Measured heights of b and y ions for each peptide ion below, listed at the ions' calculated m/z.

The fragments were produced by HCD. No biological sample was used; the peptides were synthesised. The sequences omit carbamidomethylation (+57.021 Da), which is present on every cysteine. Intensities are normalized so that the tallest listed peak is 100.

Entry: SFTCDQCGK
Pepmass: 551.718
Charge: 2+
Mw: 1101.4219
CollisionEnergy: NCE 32
mz: [147.11, 204.13, 235.11, 336.16, 364.16, 384.14, 434.67, 492.22, 508.20, 607.25, 611.21, 767.28, 868.33, 1015.40]
int: [4, 11, 36, 7, 20, 11, 17, 15, 2, 39, 1, 50, 100, 1]
assignment: ["y1", "y2", "b2", "b3", "y3", "y6(2+)", "y7(2+)", "y4", "y8(2+)", "y5", "b5", "y6", "y7", "y8"]

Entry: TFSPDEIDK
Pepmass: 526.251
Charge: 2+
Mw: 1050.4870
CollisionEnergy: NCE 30
mz: [147.11, 249.12, 262.14, 336.16, 358.68, 375.22, 402.19, 504.27, 619.29, 716.35, 803.38, 950.45]
int: [17, 50, 6, 10, 11, 4, 15, 8, 6, 44, 100, 4]
assignment: ["y1", "b2", "y2", "b3", "y6(2+)", "y3", "y7(2+)", "y4", "y5", "y6", "y7", "y8"]

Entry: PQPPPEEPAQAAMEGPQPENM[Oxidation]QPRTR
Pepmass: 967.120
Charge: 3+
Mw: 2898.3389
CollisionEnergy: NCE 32
mz: [175.12, 226.12, 265.16, 276.17, 323.17, 420.22, 459.73, 524.25, 529.32, 572.78, 685.34, 713.85, 778.37, 843.89, 879.41, 914.93, 918.46, 978.95, 1014.47, 1063.00, 1127.52, 1192.04, 1240.57, 1289.09, 1337.62, 1426.69]
int: [11, 100, 3, 5, 6, 4, 8, 3, 7, 8, 5, 25, 4, 5, 7, 15, 3, 4, 6, 68, 23, 5, 84, 35, 64, 4]
assignment: ["y1", "b2", "y4(2+)", "y2", "b3", "b4", "y7(2+)", "y8(2+)", "y4", "y9(2+)", "y11(2+)", "y12(2+)", "y13(2+)", "y14(2+)", "y15(2+)", "y16(2+)", "y7", "y17(2+)", "y18(2+)", "y19(2+)", "y20(2+)", "y21(2+)", "y22(2+)", "y23(2+)", "y24(2+)", "y12"]

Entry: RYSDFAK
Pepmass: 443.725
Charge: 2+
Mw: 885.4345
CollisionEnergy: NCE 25
mz: [147.11, 218.15, 335.15, 365.22, 522.23, 669.30, 730.34, 740.34]
int: [85, 20, 3, 46, 100, 54, 3, 97]
assignment: ["y1", "y2", "b5(2+)", "y3", "b4", "b5", "y6", "b6"]

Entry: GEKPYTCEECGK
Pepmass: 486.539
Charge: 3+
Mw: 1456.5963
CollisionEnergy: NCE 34
mz: [147.11, 187.07, 204.13, 364.16, 391.64, 493.21, 572.23, 575.28, 622.25, 636.27, 676.33, 782.28, 1143.44]
int: [38, 32, 60, 92, 16, 77, 17, 45, 100, 56, 20, 84, 16]
assignment: ["y1", "b2", "y2", "y3", "y6(2+)", "y4", "y9(2+)", "b5", "y5", "y10(2+)", "b6", "y6", "y9"]

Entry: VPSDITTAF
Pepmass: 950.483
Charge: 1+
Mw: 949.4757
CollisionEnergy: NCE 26
mz: [197.13, 237.12, 284.16, 338.17, 399.19, 439.22, 512.27, 552.30, 613.32, 667.33, 714.37, 785.40, 851.41]
int: [8, 4, 4, 3, 42, 6, 95, 4, 57, 2, 37, 100, 30]
assignment: ["b2", "y2", "b3", "y3", "b4", "y4", "b5", "y5", "b6", "y6", "b7", "b8", "y8"]